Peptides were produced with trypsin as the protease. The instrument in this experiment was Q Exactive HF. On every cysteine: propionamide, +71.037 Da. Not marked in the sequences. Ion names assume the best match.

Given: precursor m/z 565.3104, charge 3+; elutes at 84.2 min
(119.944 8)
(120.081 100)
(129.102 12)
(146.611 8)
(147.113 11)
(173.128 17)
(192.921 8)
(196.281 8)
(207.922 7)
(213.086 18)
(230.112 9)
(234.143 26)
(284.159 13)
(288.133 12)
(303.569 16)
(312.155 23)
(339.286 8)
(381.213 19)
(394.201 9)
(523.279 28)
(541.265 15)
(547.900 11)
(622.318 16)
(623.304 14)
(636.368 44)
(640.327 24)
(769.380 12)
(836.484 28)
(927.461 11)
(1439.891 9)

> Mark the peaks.
147.113 y1, 234.143 y2, 381.213 y3, 523.279 y5, 636.368 y6, 836.484 y8, 230.112 b2, 541.265 b5, 640.327 b6, 129.102 y1-H2O, 213.086 b2-NH3, 622.318 b6-H2O, 623.304 b6-NH3, 769.380 b7-H2O, 927.461 b9-H2O, 312.155 int. PDV, 120.081 F immonium

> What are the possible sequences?
QTPDVVFASILAAFSK
How sure: 99%

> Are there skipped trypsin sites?
No.

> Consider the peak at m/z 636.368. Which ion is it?
The peak at m/z 636.368 is assigned to y6, which represents the last 6 residues (LAAFSK), charge 1+.

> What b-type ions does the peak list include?
b2, b5 and b6.